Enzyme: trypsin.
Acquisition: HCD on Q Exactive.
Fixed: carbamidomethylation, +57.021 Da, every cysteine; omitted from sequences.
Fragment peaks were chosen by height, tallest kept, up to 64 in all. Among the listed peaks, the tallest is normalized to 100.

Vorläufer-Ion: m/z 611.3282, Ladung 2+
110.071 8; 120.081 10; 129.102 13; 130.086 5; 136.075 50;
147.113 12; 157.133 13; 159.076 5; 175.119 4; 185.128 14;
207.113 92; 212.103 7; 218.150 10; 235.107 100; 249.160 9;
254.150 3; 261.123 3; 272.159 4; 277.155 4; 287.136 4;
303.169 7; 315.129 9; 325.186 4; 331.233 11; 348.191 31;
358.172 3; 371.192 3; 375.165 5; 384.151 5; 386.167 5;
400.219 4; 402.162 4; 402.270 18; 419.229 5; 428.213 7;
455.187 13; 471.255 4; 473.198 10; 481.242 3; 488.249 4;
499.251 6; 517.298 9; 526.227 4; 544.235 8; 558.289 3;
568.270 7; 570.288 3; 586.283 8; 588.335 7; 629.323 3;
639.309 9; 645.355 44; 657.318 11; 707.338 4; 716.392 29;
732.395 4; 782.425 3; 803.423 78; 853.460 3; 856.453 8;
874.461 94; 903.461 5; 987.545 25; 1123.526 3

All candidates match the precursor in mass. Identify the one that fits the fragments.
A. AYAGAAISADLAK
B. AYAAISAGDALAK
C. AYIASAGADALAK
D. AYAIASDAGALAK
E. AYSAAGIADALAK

Option C. In terms of matched b and y ions, the counts are 6 for A, 9 for B, 14 for C, 10 for D and 8 for E.

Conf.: very high
Fragment matches:
y1+ 147.113
y2+ 218.150
y3+ 331.233
y4+ 402.270
y5+ 517.298
y6+ 588.335
y7+ 645.355
y8+ 716.392
y9+ 803.423
y10+ 874.461
y11+ 987.545
b2+ 235.107
b3+ 348.191
b4+ 419.229
y1-H2O+ 129.102
y1-NH3+ 130.086
y10-H2O+ 856.453
b5-H2O+ 488.249
a2+ 207.113
internal IA-CO 157.133
internal AS 159.076
internal IA 185.128
internal YI-CO 249.160
internal IAS-H2O 254.150
internal IAS 272.159
internal YI 277.155
internal ASAG 287.136
internal AGAD 315.129
internal ADAL 371.192
Y immonium 136.075